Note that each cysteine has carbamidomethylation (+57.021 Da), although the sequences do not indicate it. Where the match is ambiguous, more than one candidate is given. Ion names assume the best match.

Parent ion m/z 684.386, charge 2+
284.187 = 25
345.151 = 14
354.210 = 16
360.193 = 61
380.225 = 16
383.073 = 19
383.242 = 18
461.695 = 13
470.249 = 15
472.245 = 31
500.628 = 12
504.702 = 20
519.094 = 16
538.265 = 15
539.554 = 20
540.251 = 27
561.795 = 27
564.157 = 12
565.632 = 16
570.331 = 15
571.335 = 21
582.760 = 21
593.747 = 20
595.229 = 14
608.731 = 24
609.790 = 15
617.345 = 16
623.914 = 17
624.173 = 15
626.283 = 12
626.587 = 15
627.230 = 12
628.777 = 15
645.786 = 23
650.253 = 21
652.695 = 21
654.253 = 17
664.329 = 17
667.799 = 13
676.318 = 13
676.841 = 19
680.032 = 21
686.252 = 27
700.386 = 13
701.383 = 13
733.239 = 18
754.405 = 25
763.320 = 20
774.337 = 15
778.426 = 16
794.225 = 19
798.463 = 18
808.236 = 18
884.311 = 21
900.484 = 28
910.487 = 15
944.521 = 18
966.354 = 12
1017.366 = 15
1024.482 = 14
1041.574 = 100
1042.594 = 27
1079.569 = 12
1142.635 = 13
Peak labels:
y(3): 360.193
y(5): 570.331
y(8): 944.521
y(9): 1041.574
b(5): 571.335
b(7): 798.463
Putative peptide: VQVPFQVLPGQR
Probability: 50%
Other possibilities: another sequence or form, probability 50%

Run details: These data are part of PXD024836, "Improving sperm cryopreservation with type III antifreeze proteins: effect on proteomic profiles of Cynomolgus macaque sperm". Digested with trypsin. What were the spectra measured on? timsTOF Pro.